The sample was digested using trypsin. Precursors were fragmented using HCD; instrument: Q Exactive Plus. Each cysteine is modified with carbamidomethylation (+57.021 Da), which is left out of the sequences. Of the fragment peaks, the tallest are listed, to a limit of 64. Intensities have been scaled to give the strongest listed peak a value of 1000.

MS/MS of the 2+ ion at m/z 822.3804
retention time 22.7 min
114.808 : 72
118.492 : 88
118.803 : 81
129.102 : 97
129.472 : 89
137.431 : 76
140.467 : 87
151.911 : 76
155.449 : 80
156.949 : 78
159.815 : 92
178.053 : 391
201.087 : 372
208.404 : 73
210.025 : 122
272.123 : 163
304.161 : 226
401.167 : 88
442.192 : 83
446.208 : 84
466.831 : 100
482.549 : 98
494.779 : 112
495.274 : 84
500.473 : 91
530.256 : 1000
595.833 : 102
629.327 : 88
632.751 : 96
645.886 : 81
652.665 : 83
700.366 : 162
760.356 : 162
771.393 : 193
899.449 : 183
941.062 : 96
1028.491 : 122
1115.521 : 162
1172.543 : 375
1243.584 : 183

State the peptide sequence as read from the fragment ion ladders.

The precursor ion (m/z 822.3804, charge 2+) has a neutral mass of 1642.746 Da.

y ladder as read from the C-terminus, with water plus a proton (19.018) as the base:
y2 304.161: +285.143 = tentatively E + R, or V + W, order unknown
y4 530.256: +226.095 = tentatively E + P, order unknown
y5 629.327: +99.071 = V
y6 700.366: +71.039 = A
y7 771.393: +71.027 = A
y8 899.449: +128.056 = Q
y9 1028.491: +129.042 = E
y10 1115.521: +87.030 = S
y11 1172.543: +57.022 = G
y12 1243.584: +71.041 = A
Step from the last y ion to MH+: 400.17 = residues left unassigned

b series from the N-terminal end, starting value H+ (1.007):
b2 201.087: +200.080 = tentatively A + E, order unknown
b3 272.123: +71.036 = A
b4 401.167: +129.044 = E

So far the sequence reads {200.080}AEAGSEQAAV{226.095}{285.143}, with masses in place of the unread parts.

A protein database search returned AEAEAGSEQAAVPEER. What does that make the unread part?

- AE: calculated 200.080, observed 200.080
- PE: calculated 226.095, observed 226.095
- ER: calculated 285.144, observed 285.143
The whole peptide comes to 1642.743 Da, against 1642.746 measured.

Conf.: 99%
Annotated peaks: 304.161 y2, 530.256 y4, 629.327 y5, 700.366 y6, 771.393 y7, 899.449 y8, 1028.491 y9, 1115.521 y10, 1172.543 y11, 1243.584 y12, 201.087 b2, 272.123 b3, 401.167 b4